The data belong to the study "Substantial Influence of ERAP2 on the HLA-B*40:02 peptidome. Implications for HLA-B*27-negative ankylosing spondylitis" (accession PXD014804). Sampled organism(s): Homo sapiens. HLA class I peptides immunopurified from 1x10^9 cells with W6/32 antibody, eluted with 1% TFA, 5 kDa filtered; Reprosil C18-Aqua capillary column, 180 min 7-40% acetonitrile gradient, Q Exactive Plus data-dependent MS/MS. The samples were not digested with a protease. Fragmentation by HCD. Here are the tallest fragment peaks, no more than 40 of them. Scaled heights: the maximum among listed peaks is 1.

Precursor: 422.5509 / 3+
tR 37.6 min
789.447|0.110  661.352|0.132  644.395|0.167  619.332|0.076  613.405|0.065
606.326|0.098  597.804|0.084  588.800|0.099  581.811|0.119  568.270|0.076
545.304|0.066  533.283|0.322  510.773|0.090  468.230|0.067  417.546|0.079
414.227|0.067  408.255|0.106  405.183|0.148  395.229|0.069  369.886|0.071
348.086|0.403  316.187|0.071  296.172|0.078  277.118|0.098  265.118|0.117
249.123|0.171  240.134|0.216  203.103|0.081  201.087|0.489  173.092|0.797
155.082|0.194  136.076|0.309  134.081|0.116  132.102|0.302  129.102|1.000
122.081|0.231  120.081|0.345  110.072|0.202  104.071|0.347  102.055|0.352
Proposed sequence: AEFEKSAKENL [near certain, 99%]
Modifications: none | Molecular formula: C55H88N14O20 | Theoretical neutral mass: 1264.6299 Da | Bonds covered: 5 of 10 | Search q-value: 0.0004 | Protein match: HMG box transcription factor BBX (BBX, Q8WY36) | Residues the ladder does not order: F3-E4, S6-N10
Peak annotations:
y1	132.102
y6	661.352
y7	789.447
y7^2	395.229
y9^2	533.283
y10^2	597.804
b2	201.087
y10-H2O^2	588.800
a2	173.092
E immonium	102.055
F immonium	120.081